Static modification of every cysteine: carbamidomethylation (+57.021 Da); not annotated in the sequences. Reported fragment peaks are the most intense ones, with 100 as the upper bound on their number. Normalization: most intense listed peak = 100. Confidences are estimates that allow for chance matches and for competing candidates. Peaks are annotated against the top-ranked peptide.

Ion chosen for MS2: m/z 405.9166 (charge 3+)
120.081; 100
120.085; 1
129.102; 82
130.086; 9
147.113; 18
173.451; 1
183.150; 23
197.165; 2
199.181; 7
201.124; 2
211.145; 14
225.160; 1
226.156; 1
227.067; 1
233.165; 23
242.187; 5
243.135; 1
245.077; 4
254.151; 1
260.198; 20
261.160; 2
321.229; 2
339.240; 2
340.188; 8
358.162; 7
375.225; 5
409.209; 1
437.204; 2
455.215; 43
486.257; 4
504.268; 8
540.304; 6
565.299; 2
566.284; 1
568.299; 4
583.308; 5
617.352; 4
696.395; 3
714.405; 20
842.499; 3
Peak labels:
120.081 imm F
129.102 y1-H2O
455.215 internal PIED
183.150 internal PI-CO
233.165 a2
714.405 y6
260.198 y2
147.113 y1
211.145 internal PI
130.086 y1-NH3
504.268 y4
340.188 internal PIE
358.162 internal IED
242.187 y2-H2O
375.225 y3
486.257 y4-H2O
617.352 y5
245.077 internal ED
568.299 internal PIEDI
696.395 y6-H2O
842.499 y7
261.160 b2
339.240 internal IKP
243.135 internal IE
226.156 internal KP
227.067 internal ED-H2O
What it could be:
* FIIKPIEDIK - 0.99
Mods: none
Chemical formula: C59H98N12O15
Monoisotopic mass: 1214.7275 Da
Precursor error: +0.4 ppm
Matched intensity: 92%
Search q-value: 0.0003
Protein's organism: Fusobacterium nucleatum
Order taken from the database: F1-I2

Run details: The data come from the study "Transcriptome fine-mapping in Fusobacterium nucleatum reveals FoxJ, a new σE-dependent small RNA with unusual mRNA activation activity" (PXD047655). The sample originates from Fusobacterium nucleatum subsp. nucleatum ATCC 23726. Sample conditions: strain: ATCC 23726; material: cells; genome: NZ_CP028109.1. Protein cleavage by trypsin. Mass spectrometer: Orbitrap Fusion. Fragmentation method: HCD.